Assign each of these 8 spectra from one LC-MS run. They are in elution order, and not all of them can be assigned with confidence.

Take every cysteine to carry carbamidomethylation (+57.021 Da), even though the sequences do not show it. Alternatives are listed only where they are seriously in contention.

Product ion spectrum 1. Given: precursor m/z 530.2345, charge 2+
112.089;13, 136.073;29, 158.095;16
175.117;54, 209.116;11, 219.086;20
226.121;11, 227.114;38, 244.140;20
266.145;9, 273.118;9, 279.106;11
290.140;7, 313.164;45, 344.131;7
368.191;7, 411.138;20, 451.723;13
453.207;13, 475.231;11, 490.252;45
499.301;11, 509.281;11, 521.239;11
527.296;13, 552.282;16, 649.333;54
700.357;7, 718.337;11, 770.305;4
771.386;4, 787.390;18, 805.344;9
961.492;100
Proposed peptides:
1. SRS[Phospho]PVYDR (confidence 0.99)
Fragment matches:
112.089;13 = none, 136.073;29 = imm. Y, 158.095;16 = y1-NH3
175.117;54 = y1, 209.116;11 = none, 219.086;20 = none
226.121;11 = none, 227.114;38 = b2-NH3, 244.140;20 = b2
266.145;9 = none, 273.118;9 = y2-NH3, 279.106;11 = none
290.140;7 = none, 313.164;45 = b3-H3PO4, 344.131;7 = none
368.191;7 = none, 411.138;20 = b3, 451.723;13 = none
453.207;13 = y3, 475.231;11 = none, 490.252;45 = none
499.301;11 = none, 509.281;11 = b5-H3PO4, 521.239;11 = parent-H2O++
527.296;13 = none, 552.282;16 = y4, 649.333;54 = y5
700.357;7 = none, 718.337;11 = none, 770.305;4 = none
771.386;4 = none, 787.390;18 = none, 805.344;9 = none
961.492;100 = none

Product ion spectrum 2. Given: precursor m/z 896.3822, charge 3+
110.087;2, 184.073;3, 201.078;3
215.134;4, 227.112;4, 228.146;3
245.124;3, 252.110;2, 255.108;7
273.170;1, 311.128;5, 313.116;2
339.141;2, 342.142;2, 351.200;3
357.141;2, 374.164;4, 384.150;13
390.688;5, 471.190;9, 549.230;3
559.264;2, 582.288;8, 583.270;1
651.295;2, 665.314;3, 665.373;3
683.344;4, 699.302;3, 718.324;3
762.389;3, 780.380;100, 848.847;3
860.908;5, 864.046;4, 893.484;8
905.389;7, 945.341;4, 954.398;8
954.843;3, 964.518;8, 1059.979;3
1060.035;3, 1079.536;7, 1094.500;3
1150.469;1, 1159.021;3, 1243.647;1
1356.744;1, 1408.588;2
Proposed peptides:
1. GGSAES[Phospho]PDSVHNNFEDALPTSGSFGK (confidence 0.85)
Fragment matches:
110.087;2 = none, 184.073;3 = b3-H2O, 201.078;3 = none
215.134;4 = none, 227.112;4 = none, 228.146;3 = none
245.124;3 = none, 252.110;2 = HN internal, 255.108;7 = b4-H2O
273.170;1 = none, 311.128;5 = none, 313.116;2 = none
339.141;2 = none, 342.142;2 = none, 351.200;3 = y3
357.141;2 = none, 374.164;4 = none, 384.150;13 = b5-H2O
390.688;5 = none, 471.190;9 = b6-H3PO4, 549.230;3 = none
559.264;2 = none, 582.288;8 = y6, 583.270;1 = none
651.295;2 = none, 665.314;3 = y7-H2O, 665.373;3 = none
683.344;4 = y7, 699.302;3 = none, 718.324;3 = none
762.389;3 = y8-H2O, 780.380;100 = y8, 848.847;3 = b17-H3PO4++
860.908;5 = y16++, 864.046;4 = none, 893.484;8 = y9
905.389;7 = b18-H3PO4++, 945.341;4 = none, 954.398;8 = none
954.843;3 = none, 964.518;8 = y10, 1059.979;3 = y20++
1060.035;3 = none, 1079.536;7 = y11, 1094.500;3 = y21-H3PO4++
1150.469;1 = none, 1159.021;3 = y22-H3PO4++, 1243.647;1 = none
1356.744;1 = none, 1408.588;2 = none

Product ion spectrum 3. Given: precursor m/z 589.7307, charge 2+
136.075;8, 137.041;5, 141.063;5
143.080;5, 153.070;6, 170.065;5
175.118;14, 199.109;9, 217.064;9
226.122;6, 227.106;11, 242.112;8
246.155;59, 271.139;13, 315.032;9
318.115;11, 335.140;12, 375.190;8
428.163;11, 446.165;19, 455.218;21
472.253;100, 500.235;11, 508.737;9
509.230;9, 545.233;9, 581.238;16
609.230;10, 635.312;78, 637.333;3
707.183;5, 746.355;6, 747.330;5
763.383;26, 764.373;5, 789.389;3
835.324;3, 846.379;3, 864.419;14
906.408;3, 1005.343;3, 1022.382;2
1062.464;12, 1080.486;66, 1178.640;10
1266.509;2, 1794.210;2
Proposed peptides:
1. S[Phospho]M[Oxidation]TQYPEAR (confidence 0.99)
Fragment matches:
136.075;8 = imm. Y, 137.041;5 = none, 141.063;5 = none
143.080;5 = none, 153.070;6 = none, 170.065;5 = none
175.118;14 = y1, 199.109;9 = none, 217.064;9 = b2-H3PO4
226.122;6 = none, 227.106;11 = none, 242.112;8 = none
246.155;59 = y2, 271.139;13 = none, 315.032;9 = none
318.115;11 = b3-H3PO4, 335.140;12 = none, 375.190;8 = none
428.163;11 = none, 446.165;19 = b4-H3PO4, 455.218;21 = y4-NH3
472.253;100 = y4, 500.235;11 = none, 508.737;9 = none
509.230;9 = none, 545.233;9 = none, 581.238;16 = none
609.230;10 = b5-H3PO4, 635.312;78 = y5, 637.333;3 = none
707.183;5 = none, 746.355;6 = y6-NH3, 747.330;5 = none
763.383;26 = y6, 764.373;5 = none, 789.389;3 = none
835.324;3 = b7-H3PO4, 846.379;3 = none, 864.419;14 = y7
906.408;3 = none, 1005.343;3 = none, 1022.382;2 = none
1062.464;12 = none, 1080.486;66 = none, 1178.640;10 = none
1266.509;2 = none, 1794.210;2 = none

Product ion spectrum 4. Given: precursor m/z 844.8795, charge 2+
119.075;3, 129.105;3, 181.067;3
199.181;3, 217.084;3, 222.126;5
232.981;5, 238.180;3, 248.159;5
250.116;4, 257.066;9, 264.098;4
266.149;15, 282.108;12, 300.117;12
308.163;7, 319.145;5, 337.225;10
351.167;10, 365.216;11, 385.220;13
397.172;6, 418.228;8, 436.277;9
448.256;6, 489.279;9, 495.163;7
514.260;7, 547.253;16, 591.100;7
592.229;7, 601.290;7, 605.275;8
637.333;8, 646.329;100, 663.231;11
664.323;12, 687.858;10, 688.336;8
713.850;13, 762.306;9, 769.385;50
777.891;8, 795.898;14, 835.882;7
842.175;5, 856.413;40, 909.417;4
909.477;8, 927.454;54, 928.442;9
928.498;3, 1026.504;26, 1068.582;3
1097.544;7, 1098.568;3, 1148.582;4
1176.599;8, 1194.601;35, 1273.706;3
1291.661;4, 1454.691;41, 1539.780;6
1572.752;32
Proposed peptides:
1. [Acetyl]-SST[Phospho]PPAVASPASEHTK (confidence 0.95)
Fragment matches:
119.075;3 = none, 129.105;3 = none, 181.067;3 = none
199.181;3 = none, 217.084;3 = b2, 222.126;5 = none
232.981;5 = none, 238.180;3 = none, 248.159;5 = y2
250.116;4 = none, 257.066;9 = none, 264.098;4 = none
266.149;15 = PPA internal, 282.108;12 = none, 300.117;12 = b3-H3PO4
308.163;7 = none, 319.145;5 = none, 337.225;10 = none
351.167;10 = none, 365.216;11 = PPAV internal, 385.220;13 = y3
397.172;6 = b4-H3PO4, 418.228;8 = none, 436.277;9 = none
448.256;6 = none, 489.279;9 = none, 495.163;7 = none
514.260;7 = y4, 547.253;16 = none, 591.100;7 = none
592.229;7 = none, 601.290;7 = y5, 605.275;8 = none
637.333;8 = y13-H2O++, 646.329;100 = y13++, 663.231;11 = b6
664.323;12 = b7-H3PO4, 687.858;10 = y14-H3PO4++, 688.336;8 = none
713.850;13 = none, 762.306;9 = b7, 769.385;50 = y7
777.891;8 = none, 795.898;14 = parent-H3PO4++, 835.882;7 = parent-H2O++
842.175;5 = none, 856.413;40 = y8, 909.417;4 = none
909.477;8 = none, 927.454;54 = y9, 928.442;9 = none
928.498;3 = none, 1026.504;26 = y10, 1068.582;3 = none
1097.544;7 = y11, 1098.568;3 = none, 1148.582;4 = none
1176.599;8 = y12-H2O, 1194.601;35 = y12, 1273.706;3 = none
1291.661;4 = y13, 1454.691;41 = y14-H2O, 1539.780;6 = none
1572.752;32 = none

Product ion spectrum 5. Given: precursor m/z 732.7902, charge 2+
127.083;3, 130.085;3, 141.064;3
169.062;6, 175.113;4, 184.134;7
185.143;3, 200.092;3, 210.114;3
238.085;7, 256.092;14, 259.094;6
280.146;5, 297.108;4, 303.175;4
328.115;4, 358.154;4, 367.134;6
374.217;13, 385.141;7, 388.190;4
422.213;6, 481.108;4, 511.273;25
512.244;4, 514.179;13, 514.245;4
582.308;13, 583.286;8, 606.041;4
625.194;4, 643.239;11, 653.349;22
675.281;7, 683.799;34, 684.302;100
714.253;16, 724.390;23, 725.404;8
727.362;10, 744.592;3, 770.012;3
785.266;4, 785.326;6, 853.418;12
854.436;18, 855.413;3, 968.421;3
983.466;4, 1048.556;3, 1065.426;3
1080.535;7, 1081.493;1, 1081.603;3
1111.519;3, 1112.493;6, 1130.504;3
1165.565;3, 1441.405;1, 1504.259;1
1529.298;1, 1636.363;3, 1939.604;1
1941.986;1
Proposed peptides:
1. [Acetyl]-SGS[Phospho]EEEAAAHAAGR (confidence 0.50)
2. [Acetyl]-S[Phospho]GSEEEAAAHAAGR (confidence 0.45)
Fragment matches (best match):
127.083;3 = none, 130.085;3 = none, 141.064;3 = none
169.062;6 = b2-H2O, 175.113;4 = none, 184.134;7 = none
185.143;3 = none, 200.092;3 = none, 210.114;3 = none
238.085;7 = none, 256.092;14 = b3-H3PO4, 259.094;6 = none
280.146;5 = none, 297.108;4 = none, 303.175;4 = y3
328.115;4 = none, 358.154;4 = none, 367.134;6 = none
374.217;13 = y4, 385.141;7 = b4-H3PO4, 388.190;4 = none
422.213;6 = none, 481.108;4 = none, 511.273;25 = y5
512.244;4 = none, 514.179;13 = b5-H3PO4, 514.245;4 = none
582.308;13 = y6, 583.286;8 = none, 606.041;4 = none
625.194;4 = none, 643.239;11 = none, 653.349;22 = y7
675.281;7 = none, 683.799;34 = parent-H3PO4++, 684.302;100 = none
714.253;16 = b7-H3PO4, 724.390;23 = y8, 725.404;8 = none
727.362;10 = none, 744.592;3 = none, 770.012;3 = none
785.266;4 = none, 785.326;6 = none, 853.418;12 = y9
854.436;18 = none, 855.413;3 = none, 968.421;3 = none
983.466;4 = none, 1048.556;3 = none, 1065.426;3 = none
1080.535;7 = none, 1081.493;1 = none, 1081.603;3 = none
1111.519;3 = y11, 1112.493;6 = none, 1130.504;3 = none
1165.565;3 = none, 1441.405;1 = none, 1504.259;1 = none
1529.298;1 = none, 1636.363;3 = none, 1939.604;1 = none
1941.986;1 = none

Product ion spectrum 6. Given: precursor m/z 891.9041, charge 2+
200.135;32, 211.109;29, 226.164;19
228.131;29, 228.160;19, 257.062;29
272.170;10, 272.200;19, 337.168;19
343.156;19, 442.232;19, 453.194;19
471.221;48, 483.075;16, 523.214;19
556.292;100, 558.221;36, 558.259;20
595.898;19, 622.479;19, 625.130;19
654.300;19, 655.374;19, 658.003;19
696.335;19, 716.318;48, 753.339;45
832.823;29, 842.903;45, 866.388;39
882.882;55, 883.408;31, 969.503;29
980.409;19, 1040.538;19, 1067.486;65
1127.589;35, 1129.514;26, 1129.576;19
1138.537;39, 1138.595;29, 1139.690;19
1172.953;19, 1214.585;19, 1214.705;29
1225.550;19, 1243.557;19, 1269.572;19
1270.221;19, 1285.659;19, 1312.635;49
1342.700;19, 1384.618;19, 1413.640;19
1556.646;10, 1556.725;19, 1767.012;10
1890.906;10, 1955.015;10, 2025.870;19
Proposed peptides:
1. NIDGASSASNIVNST[Phospho]PR (confidence 0.65)
2. NIDGASSASNIVNS[Phospho]TPR (confidence 0.35)
Fragment matches (best match):
200.135;32 = none, 211.109;29 = b2-NH3, 226.164;19 = none
228.131;29 = b2, 228.160;19 = none, 257.062;29 = none
272.170;10 = y2, 272.200;19 = none, 337.168;19 = none
343.156;19 = b3, 442.232;19 = y4-H3PO4, 453.194;19 = y3
471.221;48 = b5, 483.075;16 = none, 523.214;19 = none
556.292;100 = y5-H3PO4, 558.221;36 = none, 558.259;20 = b6
595.898;19 = none, 622.479;19 = none, 625.130;19 = none
654.300;19 = none, 655.374;19 = none, 658.003;19 = none
696.335;19 = none, 716.318;48 = b8, 753.339;45 = y6
832.823;29 = none, 842.903;45 = parent-H3PO4++, 866.388;39 = none
882.882;55 = parent-H2O++, 883.408;31 = parent-NH3++, 969.503;29 = y9-H3PO4
980.409;19 = none, 1040.538;19 = y10-H3PO4, 1067.486;65 = y9
1127.589;35 = y11-H3PO4, 1129.514;26 = none, 1129.576;19 = none
1138.537;39 = y10, 1138.595;29 = none, 1139.690;19 = none
1172.953;19 = none, 1214.585;19 = none, 1214.705;29 = none
1225.550;19 = y11, 1243.557;19 = none, 1269.572;19 = none
1270.221;19 = none, 1285.659;19 = y13-H3PO4, 1312.635;49 = b14-H2O
1342.700;19 = none, 1384.618;19 = none, 1413.640;19 = b15-H3PO4
1556.646;10 = none, 1556.725;19 = none, 1767.012;10 = none
1890.906;10 = none, 1955.015;10 = none, 2025.870;19 = none

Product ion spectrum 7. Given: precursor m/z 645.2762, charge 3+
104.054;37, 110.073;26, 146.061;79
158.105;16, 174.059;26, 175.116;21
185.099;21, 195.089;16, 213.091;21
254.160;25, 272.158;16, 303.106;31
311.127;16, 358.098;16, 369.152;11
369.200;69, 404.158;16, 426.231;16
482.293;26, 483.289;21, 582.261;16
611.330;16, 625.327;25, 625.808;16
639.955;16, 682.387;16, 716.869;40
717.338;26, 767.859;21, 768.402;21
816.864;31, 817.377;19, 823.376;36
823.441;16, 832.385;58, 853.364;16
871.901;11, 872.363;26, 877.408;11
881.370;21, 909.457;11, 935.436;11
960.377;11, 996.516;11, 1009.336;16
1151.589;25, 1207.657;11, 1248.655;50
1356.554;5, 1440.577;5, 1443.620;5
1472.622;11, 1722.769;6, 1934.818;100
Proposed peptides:
1. [Acetyl]-METDS[Phospho]PRSPEAEIGHR (confidence 0.80)
2. [Acetyl]-MET[Phospho]DSPRSPEAEIGHR (confidence 0.10)
3. [Acetyl]-METDSPRS[Phospho]PEAEIGHR (confidence 0.05)
Fragment matches (best match):
104.054;37 = imm. M, 110.073;26 = imm. H, 146.061;79 = a1
158.105;16 = none, 174.059;26 = b1, 175.116;21 = y1
185.099;21 = none, 195.089;16 = none, 213.091;21 = none
254.160;25 = none, 272.158;16 = none, 303.106;31 = b2
311.127;16 = none, 358.098;16 = none, 369.152;11 = none
369.200;69 = y3, 404.158;16 = none, 426.231;16 = none
482.293;26 = y4, 483.289;21 = none, 582.261;16 = none
611.330;16 = y5, 625.327;25 = none, 625.808;16 = none
639.955;16 = none, 682.387;16 = none, 716.869;40 = none
717.338;26 = none, 767.859;21 = none, 768.402;21 = none
816.864;31 = none, 817.377;19 = none, 823.376;36 = none
823.441;16 = none, 832.385;58 = none, 853.364;16 = none
871.901;11 = none, 872.363;26 = y15-NH3++, 877.408;11 = none
881.370;21 = none, 909.457;11 = none, 935.436;11 = none
960.377;11 = none, 996.516;11 = none, 1009.336;16 = b8-NH3
1151.589;25 = y10, 1207.657;11 = none, 1248.655;50 = y11
1356.554;5 = none, 1440.577;5 = none, 1443.620;5 = none
1472.622;11 = none, 1722.769;6 = none, 1934.818;100 = none

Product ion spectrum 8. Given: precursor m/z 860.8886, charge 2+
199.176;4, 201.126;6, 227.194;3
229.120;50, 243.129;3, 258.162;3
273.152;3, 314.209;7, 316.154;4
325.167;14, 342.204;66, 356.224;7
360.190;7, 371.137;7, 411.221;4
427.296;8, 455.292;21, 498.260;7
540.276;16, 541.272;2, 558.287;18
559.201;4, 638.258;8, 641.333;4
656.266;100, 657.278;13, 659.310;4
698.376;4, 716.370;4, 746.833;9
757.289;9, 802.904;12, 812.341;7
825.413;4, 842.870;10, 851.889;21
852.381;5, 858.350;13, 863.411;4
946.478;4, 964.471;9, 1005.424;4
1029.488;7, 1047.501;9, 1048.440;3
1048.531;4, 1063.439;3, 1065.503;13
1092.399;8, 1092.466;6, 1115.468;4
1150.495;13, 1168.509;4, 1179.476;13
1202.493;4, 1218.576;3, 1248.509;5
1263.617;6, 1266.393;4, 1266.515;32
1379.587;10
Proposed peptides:
1. VELLSSSM[Oxidation]TTPTSS[Phospho]GK (confidence 0.90)
2. VELLSSSM[Oxidation]TTPTS[Phospho]SGK (confidence 0.10)
Fragment matches (best match):
199.176;4 = none, 201.126;6 = a2, 227.194;3 = none
229.120;50 = b2, 243.129;3 = none, 258.162;3 = none
273.152;3 = y3-H3PO4, 314.209;7 = a3, 316.154;4 = none
325.167;14 = none, 342.204;66 = b3, 356.224;7 = none
360.190;7 = y4-H3PO4, 371.137;7 = y3, 411.221;4 = none
427.296;8 = a4, 455.292;21 = b4, 498.260;7 = none
540.276;16 = none, 541.272;2 = none, 558.287;18 = y6-H3PO4
559.201;4 = none, 638.258;8 = y6-H2O, 641.333;4 = none
656.266;100 = y6, 657.278;13 = none, 659.310;4 = none
698.376;4 = b7-H2O, 716.370;4 = b7, 746.833;9 = y14++
757.289;9 = none, 802.904;12 = none, 812.341;7 = none
825.413;4 = none, 842.870;10 = none, 851.889;21 = parent-H2O++
852.381;5 = parent-NH3++, 858.350;13 = y8, 863.411;4 = b8
946.478;4 = none, 964.471;9 = b9, 1005.424;4 = none
1029.488;7 = none, 1047.501;9 = b10-H2O, 1048.440;3 = none
1048.531;4 = none, 1063.439;3 = none, 1065.503;13 = b10
1092.399;8 = none, 1092.466;6 = none, 1115.468;4 = y11-CH4SO
1150.495;13 = none, 1168.509;4 = y12-H3PO4, 1179.476;13 = y11
1202.493;4 = y12-CH4SO, 1218.576;3 = none, 1248.509;5 = none
1263.617;6 = b12, 1266.393;4 = none, 1266.515;32 = y12
1379.587;10 = y13

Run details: Sample conditions: organism: Hordeum vulgare; material: seed embryo; extract: phosphopeptide enrichment (HAMMOC). Proteins were cut into peptides with trypsin. Analysis was carried out on TripleTOF 5600.